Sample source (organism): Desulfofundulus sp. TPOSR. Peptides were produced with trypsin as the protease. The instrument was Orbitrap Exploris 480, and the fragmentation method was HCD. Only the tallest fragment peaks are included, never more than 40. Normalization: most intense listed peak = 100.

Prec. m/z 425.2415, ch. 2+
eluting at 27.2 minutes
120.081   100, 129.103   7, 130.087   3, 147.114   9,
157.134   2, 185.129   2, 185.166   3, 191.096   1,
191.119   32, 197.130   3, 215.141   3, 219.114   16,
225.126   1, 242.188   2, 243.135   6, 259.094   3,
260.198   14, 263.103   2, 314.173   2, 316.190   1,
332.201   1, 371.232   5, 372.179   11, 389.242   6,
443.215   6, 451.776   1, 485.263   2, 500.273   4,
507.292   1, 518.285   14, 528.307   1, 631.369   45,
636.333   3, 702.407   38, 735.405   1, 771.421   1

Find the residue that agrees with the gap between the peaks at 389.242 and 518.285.
The gap is 129.043, which matches glutamate (E), residue mass 129.043.

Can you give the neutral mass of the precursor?
Neutral mass: 848.468 Da; formula: (m/z − 1.00728) × 2.

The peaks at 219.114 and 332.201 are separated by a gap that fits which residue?
Observed 113.087, residue mass 113.084, matched to leucine or isoleucine (L/I).

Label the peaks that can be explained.
m/z 147.114: y(1)
m/z 260.198: y(2)
m/z 389.242: y(3)
m/z 518.285: y(4)
m/z 631.369: y(5)
m/z 316.190: y(5)++
m/z 702.407: y(6)
m/z 219.114: b(2)
m/z 332.201: b(3)
m/z 129.103: y(1)-H2O
m/z 130.087: y(1)-NH3
m/z 242.188: y(2)-H2O
m/z 371.232: y(3)-H2O
m/z 500.273: y(4)-H2O
m/z 191.119: a(2)
m/z 157.134: internal AL-CO
m/z 185.129: internal AL
m/z 215.141: internal LE-CO
m/z 225.126: internal LE-H2O
m/z 243.135: internal LE
m/z 259.094: internal EE
m/z 314.173: internal ALE
m/z 372.179: internal LEE
m/z 443.215: internal ALEE
m/z 485.263: internal LEEL
m/z 120.081: imm F

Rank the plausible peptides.
- FALEELK, 99%

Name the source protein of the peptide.
Amino acid/amide ABC transporter substrate-binding protein, HAAT family (SAMN02745219_00937, A0A1M6DJ32, Desulfofundulus thermosubterraneus), residues 170 to 176.